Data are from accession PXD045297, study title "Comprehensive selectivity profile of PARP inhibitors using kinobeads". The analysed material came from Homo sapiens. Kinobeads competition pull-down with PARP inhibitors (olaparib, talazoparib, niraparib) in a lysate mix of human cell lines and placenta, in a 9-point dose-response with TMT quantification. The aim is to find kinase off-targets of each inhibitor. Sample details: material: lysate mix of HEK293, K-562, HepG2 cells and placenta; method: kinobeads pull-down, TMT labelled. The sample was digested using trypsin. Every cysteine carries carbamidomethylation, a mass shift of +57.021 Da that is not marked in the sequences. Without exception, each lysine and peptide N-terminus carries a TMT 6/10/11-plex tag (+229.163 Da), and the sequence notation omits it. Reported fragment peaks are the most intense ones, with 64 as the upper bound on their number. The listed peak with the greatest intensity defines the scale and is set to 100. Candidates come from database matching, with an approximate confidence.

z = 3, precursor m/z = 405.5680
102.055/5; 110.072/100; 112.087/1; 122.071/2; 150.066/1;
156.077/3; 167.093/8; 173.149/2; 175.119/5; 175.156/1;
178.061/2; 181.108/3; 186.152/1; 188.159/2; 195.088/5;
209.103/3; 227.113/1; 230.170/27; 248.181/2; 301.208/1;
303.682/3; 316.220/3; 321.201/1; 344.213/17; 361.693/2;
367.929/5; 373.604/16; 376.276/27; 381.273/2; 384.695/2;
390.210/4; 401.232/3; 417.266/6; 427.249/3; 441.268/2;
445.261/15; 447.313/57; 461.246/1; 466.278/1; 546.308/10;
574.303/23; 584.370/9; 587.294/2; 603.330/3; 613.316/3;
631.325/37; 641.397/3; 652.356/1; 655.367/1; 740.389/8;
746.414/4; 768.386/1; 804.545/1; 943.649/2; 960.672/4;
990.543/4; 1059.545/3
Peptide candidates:
1) NTEGHAK 0.99
PTMs: only the fixed ones
Bond coverage: 6 of 6
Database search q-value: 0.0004
Precursor neutral mass: 1213.682 Da
Peptide ends: one end was not made by the enzyme
Order not fixed by the main ion series: none
Ion assignments:
* 102.06 = imm(E)
* 110.07 = imm(H)
* 167.09 = int. GH-CO
* 181.11 = int. HA-CO
* 195.09 = int. GH
* 209.10 = int. HA
* 230.17 = cleaved tag
* 316.22 = a1
* 321.20 = y4++
* 344.21 = b1
* 376.28 = y1
* 384.70 = b5++
* 417.27 = a2
* 427.25 = b2-H2O
* 445.26 = b2
* 447.31 = y2
* 546.31 = a3
* 574.30 = b3
* 584.37 = y3
* 603.33 = a4
* 613.32 = b4-H2O
* 631.33 = b4
* 641.40 = y4
* 740.39 = a5
* 768.39 = b5